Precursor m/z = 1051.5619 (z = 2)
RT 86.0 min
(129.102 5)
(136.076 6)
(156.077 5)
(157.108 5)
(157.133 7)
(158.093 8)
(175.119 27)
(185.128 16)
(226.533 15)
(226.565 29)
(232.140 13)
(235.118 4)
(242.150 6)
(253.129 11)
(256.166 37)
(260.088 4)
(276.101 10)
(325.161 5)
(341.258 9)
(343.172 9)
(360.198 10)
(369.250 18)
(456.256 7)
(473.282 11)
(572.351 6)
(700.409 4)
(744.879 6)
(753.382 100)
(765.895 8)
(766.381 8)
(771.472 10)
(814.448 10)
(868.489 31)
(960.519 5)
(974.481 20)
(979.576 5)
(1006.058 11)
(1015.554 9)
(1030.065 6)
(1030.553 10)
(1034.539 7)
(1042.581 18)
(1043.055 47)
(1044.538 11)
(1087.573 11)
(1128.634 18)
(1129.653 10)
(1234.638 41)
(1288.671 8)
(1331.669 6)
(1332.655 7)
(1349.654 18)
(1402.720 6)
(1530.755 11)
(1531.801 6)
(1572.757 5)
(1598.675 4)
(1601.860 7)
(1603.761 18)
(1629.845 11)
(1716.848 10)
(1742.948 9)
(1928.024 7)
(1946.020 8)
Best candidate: IAALIDRDFIC[Carbamidomethyl]NQVLQGR, 0.50; else LAALIDRDFIC[Carbamidomethyl]NQVLQGR, 0.50
Observed mass: 2101.109 Da
Explained peaks for the first candidate: 753.382 = y12 2+, 1043.055 = parent-NH3 2+, 1234.638 = y10, 256.166 = b3, 868.489 = b8, 175.119 = y1, 974.481 = y8, 1603.761 = y13-NH3, 369.250 = b4, 1128.634 = b10, 1349.654 = y11, 185.128 = b2, 232.140 = y2, 1629.845 = b14, 1087.573 = y9, 1530.755 = b13, 473.282 = y4, 814.448 = y7, 360.198 = y3, 1716.848 = y14-NH3, 1015.554 = b9, 341.258 = a4, 343.172 = y3-NH3, 1742.948 = b15, 158.093 = y1-NH3, 1288.671 = b11, 765.895 = b13 2+, 1928.024 = b17, 456.256 = y4-NH3, 157.133 = a2, 572.351 = y5, 744.879 = y12-NH3 2+, 242.150 = int(LQ), 1402.720 = b12, 1331.669 = y11-H2O, 157.108 = y1-H2O, 700.409 = y6

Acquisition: The material is from Fervidobacterium pennivorans DSM 9078. The enzyme used for digestion was trypsin. Analysis was carried out on Orbitrap Exploris 480.